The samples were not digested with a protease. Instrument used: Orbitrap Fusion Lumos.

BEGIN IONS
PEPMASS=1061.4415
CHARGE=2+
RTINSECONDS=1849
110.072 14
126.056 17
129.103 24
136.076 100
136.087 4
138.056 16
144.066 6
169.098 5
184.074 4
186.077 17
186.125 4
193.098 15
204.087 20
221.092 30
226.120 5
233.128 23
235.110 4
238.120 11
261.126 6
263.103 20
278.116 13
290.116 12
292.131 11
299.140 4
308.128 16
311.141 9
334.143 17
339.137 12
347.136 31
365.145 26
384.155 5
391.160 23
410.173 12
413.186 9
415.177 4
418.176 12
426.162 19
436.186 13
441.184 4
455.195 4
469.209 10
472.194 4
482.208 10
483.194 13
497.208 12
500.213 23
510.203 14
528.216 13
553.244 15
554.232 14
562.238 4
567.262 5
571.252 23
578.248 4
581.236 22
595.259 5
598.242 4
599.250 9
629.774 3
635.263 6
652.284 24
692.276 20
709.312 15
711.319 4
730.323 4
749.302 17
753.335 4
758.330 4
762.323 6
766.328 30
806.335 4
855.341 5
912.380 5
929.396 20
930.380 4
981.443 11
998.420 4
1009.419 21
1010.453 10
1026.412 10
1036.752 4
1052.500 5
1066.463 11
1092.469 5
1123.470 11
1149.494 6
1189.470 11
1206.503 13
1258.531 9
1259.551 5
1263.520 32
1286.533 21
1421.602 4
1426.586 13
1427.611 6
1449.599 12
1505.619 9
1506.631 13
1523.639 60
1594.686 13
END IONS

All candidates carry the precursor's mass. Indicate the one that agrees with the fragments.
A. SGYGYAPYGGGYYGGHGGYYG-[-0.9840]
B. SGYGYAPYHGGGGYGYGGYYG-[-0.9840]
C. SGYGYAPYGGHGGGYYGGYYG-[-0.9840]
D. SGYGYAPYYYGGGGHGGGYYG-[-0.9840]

Choose A, SGYGYAPYGGGYYGGHGGYYG-[-0.9840]. Count the b and y ions that match: 17 for A, 10 for B, 12 for C and 12 for D.

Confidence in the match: 99%
Fragment ions: 110.072 immonium H, 136.076 immonium Y, 238.120 y2+, 278.116 int GYG, 290.116 b3-H2O+, 292.131 int GYA, 308.128 b3+, 347.136 b4-H2O+, 365.145 b4+, 384.155 int YGY, 415.177 int YGGH, 455.195 int YGYA, 500.213 a5+, 510.203 b5-H2O+, 528.216 b5+, 571.252 a6+, 581.236 b6-H2O+, 595.259 int PYGGGY, 599.250 b6+, 652.284 y6+, 709.312 y7+, 762.323 y15++, 766.328 y8+, 929.396 y9+, 1092.469 y10+, 1149.494 y11+, 1206.503 y12+, 1263.520 y13+, 1426.586 y14+, 1523.639 y15+, 1594.686 y16+